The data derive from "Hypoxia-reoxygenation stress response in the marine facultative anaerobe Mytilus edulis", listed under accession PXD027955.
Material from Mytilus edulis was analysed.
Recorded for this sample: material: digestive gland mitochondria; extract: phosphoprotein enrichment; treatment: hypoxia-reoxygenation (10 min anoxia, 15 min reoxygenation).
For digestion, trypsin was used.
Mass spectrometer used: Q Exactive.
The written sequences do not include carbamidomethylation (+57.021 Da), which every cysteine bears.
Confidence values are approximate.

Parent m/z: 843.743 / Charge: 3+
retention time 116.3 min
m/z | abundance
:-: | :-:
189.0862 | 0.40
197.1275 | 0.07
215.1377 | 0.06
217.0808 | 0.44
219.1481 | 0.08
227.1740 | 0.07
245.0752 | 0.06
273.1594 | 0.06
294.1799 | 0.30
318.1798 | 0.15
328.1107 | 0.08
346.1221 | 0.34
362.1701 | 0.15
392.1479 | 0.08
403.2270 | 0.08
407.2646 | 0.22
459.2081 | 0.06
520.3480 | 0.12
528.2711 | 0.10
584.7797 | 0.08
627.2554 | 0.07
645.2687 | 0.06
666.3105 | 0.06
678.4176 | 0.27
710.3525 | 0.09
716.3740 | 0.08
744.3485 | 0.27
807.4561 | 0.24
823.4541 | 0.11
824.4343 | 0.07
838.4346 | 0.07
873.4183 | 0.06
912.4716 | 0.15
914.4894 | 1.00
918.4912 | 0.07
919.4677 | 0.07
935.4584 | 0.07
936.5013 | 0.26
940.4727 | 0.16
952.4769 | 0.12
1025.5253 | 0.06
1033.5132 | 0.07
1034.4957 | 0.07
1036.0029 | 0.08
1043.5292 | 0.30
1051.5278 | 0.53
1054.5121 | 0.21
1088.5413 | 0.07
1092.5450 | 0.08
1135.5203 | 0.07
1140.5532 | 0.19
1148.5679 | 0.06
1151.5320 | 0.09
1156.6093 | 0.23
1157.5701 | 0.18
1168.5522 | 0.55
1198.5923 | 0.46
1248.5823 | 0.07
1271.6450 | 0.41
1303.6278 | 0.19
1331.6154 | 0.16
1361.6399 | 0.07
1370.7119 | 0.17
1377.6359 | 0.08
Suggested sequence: SEEIERPVNNYFDEEGTLLFK
Match confidence: very strong
Modified residues: none | Chemical formula: C113H169N27O39 | Monoisotopic mass: 2528.2071 Da | Organism: Mytilus edulis | Neutral mass: 2528.207 Da
Assigned peaks:
b10	1168.5522
y9	1051.5278
y10	1198.5923
b2	217.0808
a2	189.0862
b3	346.1221
y2	294.1799
b6	744.3485
y6	678.4176
y8	936.5013
y7	807.4561
y3	407.2646
b9	1054.5121
a11	1303.6278
a10	1140.5532
b11	1331.6154
b8	940.4727
a8	912.4716
y4	520.3480
int(EIER)	528.2711
b10-NH3	1151.5320
y17++	1036.0029
b10++	584.7797
y18++	1092.5450
b3-H2O	328.1107
y8-NH3	919.4677
y9-NH3	1034.4957
int(PV)	197.1275
y9-H2O	1033.5132
y8-H2O	918.4912
int(LL)	227.1740
int(TL)	215.1377
b11++	666.3105
int(DE)	245.0752
b4	459.2081